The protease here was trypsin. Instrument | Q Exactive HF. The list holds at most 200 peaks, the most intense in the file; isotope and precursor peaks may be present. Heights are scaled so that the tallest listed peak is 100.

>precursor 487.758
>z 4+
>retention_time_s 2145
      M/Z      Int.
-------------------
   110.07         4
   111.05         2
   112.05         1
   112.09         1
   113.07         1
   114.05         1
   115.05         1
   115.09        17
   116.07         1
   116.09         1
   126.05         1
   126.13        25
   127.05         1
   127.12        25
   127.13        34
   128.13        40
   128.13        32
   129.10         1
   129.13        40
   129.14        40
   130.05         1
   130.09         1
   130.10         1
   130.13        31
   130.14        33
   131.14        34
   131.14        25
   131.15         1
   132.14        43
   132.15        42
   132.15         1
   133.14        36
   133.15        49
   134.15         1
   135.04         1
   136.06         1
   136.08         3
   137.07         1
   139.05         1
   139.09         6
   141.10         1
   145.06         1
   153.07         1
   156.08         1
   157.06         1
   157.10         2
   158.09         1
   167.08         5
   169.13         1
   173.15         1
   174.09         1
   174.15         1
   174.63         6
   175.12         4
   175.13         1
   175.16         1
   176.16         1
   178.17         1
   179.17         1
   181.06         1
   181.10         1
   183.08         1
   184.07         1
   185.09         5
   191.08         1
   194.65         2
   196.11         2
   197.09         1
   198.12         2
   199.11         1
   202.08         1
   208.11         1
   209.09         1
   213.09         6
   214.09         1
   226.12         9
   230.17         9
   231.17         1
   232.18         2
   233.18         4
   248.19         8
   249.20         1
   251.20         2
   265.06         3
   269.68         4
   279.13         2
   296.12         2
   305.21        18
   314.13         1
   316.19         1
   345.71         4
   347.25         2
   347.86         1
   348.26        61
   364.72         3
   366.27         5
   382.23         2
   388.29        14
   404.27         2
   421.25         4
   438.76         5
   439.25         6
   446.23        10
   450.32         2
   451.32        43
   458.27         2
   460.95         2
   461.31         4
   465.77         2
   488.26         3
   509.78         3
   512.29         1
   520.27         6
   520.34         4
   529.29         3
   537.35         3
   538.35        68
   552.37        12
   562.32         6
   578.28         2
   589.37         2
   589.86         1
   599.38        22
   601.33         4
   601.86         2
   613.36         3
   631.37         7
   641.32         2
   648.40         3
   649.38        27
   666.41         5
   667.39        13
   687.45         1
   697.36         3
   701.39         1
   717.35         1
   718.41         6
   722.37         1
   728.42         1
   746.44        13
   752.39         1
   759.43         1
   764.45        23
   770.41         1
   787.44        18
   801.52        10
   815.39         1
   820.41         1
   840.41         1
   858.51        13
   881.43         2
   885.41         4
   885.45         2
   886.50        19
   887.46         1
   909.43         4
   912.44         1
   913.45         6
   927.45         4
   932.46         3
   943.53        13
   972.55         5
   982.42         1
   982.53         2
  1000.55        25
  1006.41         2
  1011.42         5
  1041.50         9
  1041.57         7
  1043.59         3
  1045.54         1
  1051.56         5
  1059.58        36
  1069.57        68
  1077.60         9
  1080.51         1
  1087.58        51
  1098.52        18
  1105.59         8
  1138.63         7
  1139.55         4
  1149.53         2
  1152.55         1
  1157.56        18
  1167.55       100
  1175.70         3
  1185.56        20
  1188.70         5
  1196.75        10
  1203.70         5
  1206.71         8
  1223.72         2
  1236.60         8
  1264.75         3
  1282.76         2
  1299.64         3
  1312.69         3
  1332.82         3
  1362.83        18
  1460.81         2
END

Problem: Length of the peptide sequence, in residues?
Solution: The peptide has 12 residues.

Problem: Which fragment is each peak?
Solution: {"451.32": "y_1", "538.35": "y_2", "269.68": "y_2^2", "666.41": "y_3", "382.23": "y_4^2", "589.37": "b_2", "718.41": "b_3", "885.41": "b_4", "1041.50": "b_6", "1098.52": "b_7", "1185.56": "b_8", "520.34": "y_2-H2O", "648.40": "y_3-H2O", "649.38": "y_3-NH3", "746.44": "y_4-NH3", "701.39": "b_3-NH3", "787.44": "b_4-H3PO4", "886.50": "b_5-H3PO4", "943.53": "b_6-H3PO4", "1000.55": "b_7-H3PO4", "1080.51": "b_7-H2O", "1087.58": "b_8-H3PO4", "1167.55": "b_8-H2O", "1312.69": "b_10-H3PO4", "1157.56": "a_8", "115.05": "int(GG)", "127.05": "int(GS-H2O)", "129.10": "int(VG-CO)", "145.06": "int(GS)", "157.10": "int(VG)", "167.08": "int(SP-H2O)", "184.07": "int(GGS-H2O)", "185.09": "int(SP)", "198.12": "int(PQ-CO)", "202.08": "int(GGS)", "226.12": "int(PQ)", "112.09": "imm(R-NH3)", "305.21": "tag ion", "126.13": "reporter ion", "127.12": "reporter ion", "127.13": "reporter ion", "128.13": "reporter ion", "128.13": "reporter ion", "129.13": "reporter ion", "129.14": "reporter ion", "130.13": "reporter ion", "130.14": "reporter ion", "131.14": "reporter ion", "131.14": "reporter ion", "131.15": "reporter ion", "132.14": "reporter ion", "132.15": "reporter ion", "132.15": "reporter ion", "133.14": "reporter ion", "133.15": "reporter ion", "134.15": "reporter ion"}

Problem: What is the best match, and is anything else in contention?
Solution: (+304.21)-QRES(+79.97)VGGSPQSK(+304.21) (99%)

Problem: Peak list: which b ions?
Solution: b2, b3, b4, b6, b7 and b8.

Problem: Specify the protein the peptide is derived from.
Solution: Dematin actin binding protein (Dmtn, A0A8I6AT61), residues 149 to 160 (shared; other genes: 1).

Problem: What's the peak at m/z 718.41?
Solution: m/z 718.41, ion b_3, the first 3 residues (QRE), charge 1+.

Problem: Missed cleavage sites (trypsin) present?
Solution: 1, on the C-terminal side of R2.